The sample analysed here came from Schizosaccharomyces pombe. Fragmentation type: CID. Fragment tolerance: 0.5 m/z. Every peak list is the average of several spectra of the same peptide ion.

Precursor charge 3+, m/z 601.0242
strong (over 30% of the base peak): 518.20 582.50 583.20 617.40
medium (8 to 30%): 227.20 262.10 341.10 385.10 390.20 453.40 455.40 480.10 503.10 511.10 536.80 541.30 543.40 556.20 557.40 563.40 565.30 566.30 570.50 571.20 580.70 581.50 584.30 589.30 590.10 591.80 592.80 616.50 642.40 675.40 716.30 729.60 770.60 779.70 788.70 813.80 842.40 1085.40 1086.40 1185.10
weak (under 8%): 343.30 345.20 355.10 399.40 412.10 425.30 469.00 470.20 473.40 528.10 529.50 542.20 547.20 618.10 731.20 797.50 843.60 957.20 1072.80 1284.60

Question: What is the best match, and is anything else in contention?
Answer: LLLLYLLNEVVQQSR
Reliability: high, 99%

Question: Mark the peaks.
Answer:
b2: 227.20
y2: 262.10
y3: 390.20
a4: 425.30
b4: 453.40
y8²⁺: 480.10
y4: 518.20
y9²⁺: 536.80
b9²⁺: 543.40
b5: 616.50
y5: 617.40
b11²⁺: 642.40
y6: 716.30
b6: 729.60
y12²⁺: 731.20
b13²⁺: 770.60
b7: 842.40
b7 iso1: 843.60
y9: 1072.80

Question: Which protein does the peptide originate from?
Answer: UPF0400 protein C337.03 (SPBC337.03, O74814), residues 56 to 70.